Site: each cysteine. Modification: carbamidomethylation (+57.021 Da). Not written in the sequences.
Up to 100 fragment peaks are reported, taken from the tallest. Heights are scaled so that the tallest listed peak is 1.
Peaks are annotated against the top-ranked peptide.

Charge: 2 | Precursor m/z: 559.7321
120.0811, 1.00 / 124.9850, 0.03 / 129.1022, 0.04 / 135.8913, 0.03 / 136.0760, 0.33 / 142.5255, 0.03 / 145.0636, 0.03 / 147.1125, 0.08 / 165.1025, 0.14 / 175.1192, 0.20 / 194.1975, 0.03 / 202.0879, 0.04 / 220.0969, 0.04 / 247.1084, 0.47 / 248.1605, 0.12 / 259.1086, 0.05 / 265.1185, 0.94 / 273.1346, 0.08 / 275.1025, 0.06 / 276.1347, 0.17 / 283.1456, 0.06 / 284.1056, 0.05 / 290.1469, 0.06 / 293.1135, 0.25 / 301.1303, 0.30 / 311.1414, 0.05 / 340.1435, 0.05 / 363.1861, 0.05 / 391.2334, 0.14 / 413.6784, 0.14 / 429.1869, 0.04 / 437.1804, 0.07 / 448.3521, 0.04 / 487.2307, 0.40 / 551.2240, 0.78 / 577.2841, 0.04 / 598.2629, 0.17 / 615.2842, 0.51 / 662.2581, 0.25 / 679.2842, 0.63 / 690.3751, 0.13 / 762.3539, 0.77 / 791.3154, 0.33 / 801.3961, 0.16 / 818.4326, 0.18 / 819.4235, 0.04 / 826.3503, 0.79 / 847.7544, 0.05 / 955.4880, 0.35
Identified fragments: 120.0811 (immonium F), 265.1185 (a2), 826.3503 (y6), 551.2240 (y4), 762.3539 (y6-CH4SO), 679.2842 (y5), 615.2842 (y5-CH4SO), 136.0760 (immonium Y), 293.1135 (b2), 662.2581 (y5-NH3), 175.1192 (y1), 276.1347 (FQ internal), 413.6784 (y6 2+), 437.1804 (y3), 283.1456 (YF-CO internal), 275.1025 (b2-H2O), 290.1469 (y2), 340.1435 (y5 2+), 311.1414 (YF internal)
Peptide candidates:
#1 EYFQNM(ox)DR [high, 99%]
PTMs: oxidation on M6; Formula: C47H67N13O17S; Calculated monoisotopic mass: 1117.4499 Da

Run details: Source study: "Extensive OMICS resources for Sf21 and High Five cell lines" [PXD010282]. Species in the dataset: Spodoptera frugiperda and Trichoplusia ni. Cell pellets lysed by sonication in RapiGest, reduced/alkylated, TCA precipitated, LysC/trypsin digested, HLB desalted, offline high-pH RP fractionation into 10 pooled fractions; nanoLC-MS/MS DDA HCD on Orbitrap Fusion Lumos. The sample: strain: High Five; material: cells; extract: tryptic peptides, high pH reversed-phase prefractionated; method: MaxQuant Andromeda peak list, HCD FTMS. The proteins were cleaved with trypsin. Fragments with a clear isotope pattern were recalculated as singly charged ions.